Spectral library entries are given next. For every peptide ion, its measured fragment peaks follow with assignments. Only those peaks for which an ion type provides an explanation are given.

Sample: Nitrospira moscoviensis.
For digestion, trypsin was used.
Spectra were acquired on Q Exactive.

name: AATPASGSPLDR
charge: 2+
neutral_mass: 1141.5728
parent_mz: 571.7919
MZ: [86.097, 141.102, 143.081, 169.096, 173.092, 175.118, 199.107, 441.226, 450.232, 500.280, 500.755, 644.327, 731.362, 802.394, 899.448]
rel_int: [100, 40, 28, 52, 20, 79, 43, 26, 60, 27, 20, 34, 87, 68, 80]
ion: ["Imm-L/I", "internal PA-CO", "b2", "internal PA", "internal AT", "y1", "internal TP", "y9-H2O^2+", "y9^2+", "y4", "y10^2+", "y6", "y7", "y8", "y9"]
Assignment confidence: 0.99